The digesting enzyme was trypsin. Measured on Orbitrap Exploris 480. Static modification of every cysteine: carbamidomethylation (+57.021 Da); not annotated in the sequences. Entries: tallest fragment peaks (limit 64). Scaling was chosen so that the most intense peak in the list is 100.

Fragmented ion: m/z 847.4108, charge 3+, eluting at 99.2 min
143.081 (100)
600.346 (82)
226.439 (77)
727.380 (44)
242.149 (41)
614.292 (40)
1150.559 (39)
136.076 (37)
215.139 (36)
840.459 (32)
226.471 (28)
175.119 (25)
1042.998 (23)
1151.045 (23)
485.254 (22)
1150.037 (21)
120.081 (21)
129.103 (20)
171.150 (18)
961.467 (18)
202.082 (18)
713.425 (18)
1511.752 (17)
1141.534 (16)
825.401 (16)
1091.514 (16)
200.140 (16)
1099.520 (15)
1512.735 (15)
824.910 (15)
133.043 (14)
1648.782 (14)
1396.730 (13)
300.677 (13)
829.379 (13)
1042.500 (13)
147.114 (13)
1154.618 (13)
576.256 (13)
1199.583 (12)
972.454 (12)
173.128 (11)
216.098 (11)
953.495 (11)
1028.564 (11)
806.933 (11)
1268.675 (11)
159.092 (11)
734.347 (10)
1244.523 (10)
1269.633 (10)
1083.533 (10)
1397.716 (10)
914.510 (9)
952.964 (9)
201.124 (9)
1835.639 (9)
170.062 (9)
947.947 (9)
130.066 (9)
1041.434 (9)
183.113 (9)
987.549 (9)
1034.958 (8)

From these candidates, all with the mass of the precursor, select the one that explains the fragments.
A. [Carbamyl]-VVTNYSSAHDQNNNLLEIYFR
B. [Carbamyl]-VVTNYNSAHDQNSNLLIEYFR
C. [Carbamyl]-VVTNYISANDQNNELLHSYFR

B, which is [Carbamyl]-VVTNYNSAHDQNSNLLIEYFR.

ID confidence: probable
Ion assignments: 143.081 b1, 727.380 y5, 242.149 b2, 614.292 y4, 136.076 imm. Y, 840.459 y6, 175.119 y1, 1042.998 y17++ M+1, 485.254 y3, 1150.037 y19++, 120.081 imm. F, 202.082 internal-NS, 1511.752 y12, 1141.534 y19-NH3++, 1099.520 y18++, 824.910 y13++, 1648.782 y13, 1396.730 y11, 1042.500 y17++, 1154.618 y9, 1199.583 y20++, 173.128 internal-VT-CO, 216.098 internal-TN, 1268.675 y10, 734.347 b6, 201.124 internal-VT, 183.113 internal-VT-H2O